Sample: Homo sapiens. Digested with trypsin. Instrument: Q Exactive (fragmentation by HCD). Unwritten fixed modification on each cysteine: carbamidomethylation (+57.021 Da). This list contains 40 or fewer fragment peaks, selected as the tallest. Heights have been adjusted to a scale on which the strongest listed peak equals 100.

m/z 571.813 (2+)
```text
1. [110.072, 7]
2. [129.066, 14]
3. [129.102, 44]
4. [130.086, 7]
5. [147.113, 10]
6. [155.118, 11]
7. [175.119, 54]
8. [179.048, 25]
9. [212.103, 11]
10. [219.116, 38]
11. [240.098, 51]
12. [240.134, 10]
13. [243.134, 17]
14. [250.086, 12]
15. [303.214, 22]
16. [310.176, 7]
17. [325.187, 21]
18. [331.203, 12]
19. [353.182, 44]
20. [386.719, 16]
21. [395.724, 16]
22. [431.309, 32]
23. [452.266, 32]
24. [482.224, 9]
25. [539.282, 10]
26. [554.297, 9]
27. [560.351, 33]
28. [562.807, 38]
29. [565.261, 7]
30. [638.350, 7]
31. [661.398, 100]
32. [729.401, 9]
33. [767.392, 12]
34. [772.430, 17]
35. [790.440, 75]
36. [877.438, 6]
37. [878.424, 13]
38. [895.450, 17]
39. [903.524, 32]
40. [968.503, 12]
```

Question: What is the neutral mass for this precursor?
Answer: Neutral mass: 1141.611 Da; formula: (m/z − 1.00728) × 2.

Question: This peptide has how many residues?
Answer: 9 residues long.

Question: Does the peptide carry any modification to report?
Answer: Yes. Modification(s): cyclisation to pyroglutamate on the N-terminus.

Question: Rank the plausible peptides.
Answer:
1. [Gln->pyro-Glu]-QQLETEKKR [99%]

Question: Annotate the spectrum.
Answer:
175.119 → y1
212.103 → a2
240.098 → b2
243.134 → internal LE
303.214 → y2
325.187 → a3
331.203 → y5++
353.182 → b3
386.719 → y6-H2O++
395.724 → y6++
431.309 → y3
452.266 → y7++
482.224 → b4
560.351 → y4
562.807 → precursor-H2O++
565.261 → b5-H2O
661.398 → y5
772.430 → y6-H2O
790.440 → y6
903.524 → y7
968.503 → b8

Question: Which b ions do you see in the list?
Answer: b2, b3, b4 and b8.

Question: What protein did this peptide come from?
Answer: Ezrin (EZR, P15311), residues 321 to 329.